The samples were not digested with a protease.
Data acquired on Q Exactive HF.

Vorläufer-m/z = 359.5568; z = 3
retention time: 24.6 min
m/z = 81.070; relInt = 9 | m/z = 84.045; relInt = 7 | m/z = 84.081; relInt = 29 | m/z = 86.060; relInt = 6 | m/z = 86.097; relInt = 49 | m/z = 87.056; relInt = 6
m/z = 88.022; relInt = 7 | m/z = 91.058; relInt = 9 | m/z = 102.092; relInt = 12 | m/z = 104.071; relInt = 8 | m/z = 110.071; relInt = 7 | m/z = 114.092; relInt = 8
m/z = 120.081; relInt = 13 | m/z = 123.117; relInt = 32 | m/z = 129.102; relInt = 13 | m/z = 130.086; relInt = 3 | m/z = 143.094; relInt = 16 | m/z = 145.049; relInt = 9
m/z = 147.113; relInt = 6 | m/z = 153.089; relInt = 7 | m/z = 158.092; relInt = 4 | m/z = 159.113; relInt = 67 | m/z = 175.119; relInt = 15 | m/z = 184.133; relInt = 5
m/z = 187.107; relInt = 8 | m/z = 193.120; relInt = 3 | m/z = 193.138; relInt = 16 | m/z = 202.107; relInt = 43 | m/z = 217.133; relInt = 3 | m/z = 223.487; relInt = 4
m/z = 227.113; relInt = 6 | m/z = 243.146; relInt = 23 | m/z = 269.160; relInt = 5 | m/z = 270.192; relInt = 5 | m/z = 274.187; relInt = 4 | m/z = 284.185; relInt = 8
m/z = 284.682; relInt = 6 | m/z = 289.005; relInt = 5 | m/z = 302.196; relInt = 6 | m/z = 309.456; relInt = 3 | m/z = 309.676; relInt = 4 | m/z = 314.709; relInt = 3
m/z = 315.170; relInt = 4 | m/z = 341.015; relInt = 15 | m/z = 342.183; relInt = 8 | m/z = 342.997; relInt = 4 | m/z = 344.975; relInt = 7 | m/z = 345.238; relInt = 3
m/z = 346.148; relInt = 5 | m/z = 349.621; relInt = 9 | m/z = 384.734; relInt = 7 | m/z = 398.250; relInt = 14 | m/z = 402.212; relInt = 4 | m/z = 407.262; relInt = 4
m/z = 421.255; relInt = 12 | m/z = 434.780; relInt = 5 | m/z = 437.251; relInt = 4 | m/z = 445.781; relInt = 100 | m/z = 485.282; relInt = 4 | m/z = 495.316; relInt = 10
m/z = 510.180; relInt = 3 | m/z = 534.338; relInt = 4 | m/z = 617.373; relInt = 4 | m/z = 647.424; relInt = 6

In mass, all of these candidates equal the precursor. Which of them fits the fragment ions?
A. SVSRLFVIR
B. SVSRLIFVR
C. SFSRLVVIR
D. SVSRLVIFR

Candidate B.

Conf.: 0.99
Marked peaks:
86.097	immonium L/I
120.081	immonium F
158.092	y1-17
159.113	a2
175.119	y1
187.107	b2
274.187	y2
421.255	y3
445.781	y7^2+
495.316	y8^2+
534.338	y4
647.424	y5